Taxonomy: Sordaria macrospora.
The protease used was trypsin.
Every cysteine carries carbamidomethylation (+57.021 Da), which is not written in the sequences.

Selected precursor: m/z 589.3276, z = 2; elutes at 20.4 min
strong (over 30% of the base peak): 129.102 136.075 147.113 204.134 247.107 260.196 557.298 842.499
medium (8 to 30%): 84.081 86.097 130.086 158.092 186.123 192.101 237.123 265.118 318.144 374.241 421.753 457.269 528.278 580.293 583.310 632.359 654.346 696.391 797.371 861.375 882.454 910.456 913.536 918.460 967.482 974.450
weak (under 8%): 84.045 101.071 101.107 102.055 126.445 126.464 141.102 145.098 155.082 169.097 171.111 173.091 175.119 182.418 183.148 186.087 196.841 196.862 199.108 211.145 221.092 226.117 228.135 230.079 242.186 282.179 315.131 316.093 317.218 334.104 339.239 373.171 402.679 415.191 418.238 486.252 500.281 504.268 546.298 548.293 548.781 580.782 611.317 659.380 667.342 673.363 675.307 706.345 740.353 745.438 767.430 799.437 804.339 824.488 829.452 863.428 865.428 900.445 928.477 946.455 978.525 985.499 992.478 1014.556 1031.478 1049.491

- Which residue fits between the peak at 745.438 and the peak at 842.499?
  Peak-to-peak difference 97.061; matches proline (P), residue mass 97.053.

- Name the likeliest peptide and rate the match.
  {"YTAPLKEDIK": "99%"}

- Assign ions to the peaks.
  84.045: Imm-E-H2O, 84.081: Imm-K-NH3, 86.097: Imm-L/I, 101.107: Imm-K, 102.055: Imm-E, 129.102: y1-H2O, 130.086: y1-NH3, 136.075: Imm-Y, 141.102: AP-CO internal, 145.098: TA-CO internal, 147.113: y1, 155.082: TA-H2O internal, 169.097: AP internal, 173.091: TA internal, 183.148: PL-CO internal, 211.145: PL internal, 237.123: a2, 242.186: y2-H2O, 247.107: b2-H2O, 260.196: y2, 265.118: b2, 282.179: APL internal, 318.144: b3-H2O, 339.239: PLK internal, 373.171: KED internal, 415.191: b4-H2O, 421.753: y7++, 457.269: y8++, 486.252: y4-H2O, 504.268: y4, 528.278: b5-H2O, 546.298: b5, 583.310: PLKED internal, 632.359: y5, 696.391: PLKEDI internal, 745.438: y6, 824.488: y7-H2O, 842.499: y7, 900.445: b8-H2O, 913.536: y8, 918.460: b8

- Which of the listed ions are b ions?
  b2, b5 and b8.

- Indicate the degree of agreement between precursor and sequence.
  Theoretical m/z = 589.3268, thus error = +1.4 ppm.